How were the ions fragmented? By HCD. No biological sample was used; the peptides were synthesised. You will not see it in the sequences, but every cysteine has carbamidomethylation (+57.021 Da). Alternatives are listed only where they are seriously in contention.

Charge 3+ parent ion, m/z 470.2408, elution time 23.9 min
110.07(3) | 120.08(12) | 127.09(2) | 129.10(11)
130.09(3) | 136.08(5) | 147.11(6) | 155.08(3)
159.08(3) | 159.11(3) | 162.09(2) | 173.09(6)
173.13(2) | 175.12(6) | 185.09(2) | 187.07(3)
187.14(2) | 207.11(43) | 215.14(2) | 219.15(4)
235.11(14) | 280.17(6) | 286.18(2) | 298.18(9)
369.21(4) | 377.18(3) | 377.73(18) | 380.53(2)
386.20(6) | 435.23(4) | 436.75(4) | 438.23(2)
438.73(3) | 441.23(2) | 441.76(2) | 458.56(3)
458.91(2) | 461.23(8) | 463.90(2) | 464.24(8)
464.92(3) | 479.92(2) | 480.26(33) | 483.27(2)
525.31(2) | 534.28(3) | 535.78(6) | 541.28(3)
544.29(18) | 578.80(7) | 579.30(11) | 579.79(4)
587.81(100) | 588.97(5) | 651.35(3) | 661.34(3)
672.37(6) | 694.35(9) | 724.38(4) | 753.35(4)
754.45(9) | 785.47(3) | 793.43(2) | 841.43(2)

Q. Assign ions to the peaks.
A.
  110.07 Imm-H
  120.08 Imm-F
  175.12 y1
  207.11 a2
  235.11 b2
  436.75 y7(2+)
  464.24 p-H2O(3+)
  480.26 y8(2+)
  535.78 y9-NH3(2+)
  544.29 y9(2+)
  578.80 y10-H2O(2+)
  579.30 y10-NH3(2+)
  587.81 y10(2+)
  661.34 y11(2+)

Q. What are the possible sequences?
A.
1) SFSQSSGFLRHR (99%)

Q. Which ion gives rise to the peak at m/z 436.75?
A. The ion observed at m/z 436.75 is y7(2+). It represents the last 7 residues (SGFLRHR), charge 2+.

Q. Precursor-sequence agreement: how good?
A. Compared with the calculated m/z (470.2409), the error amounts to -0.1 ppm.

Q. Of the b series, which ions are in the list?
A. b2.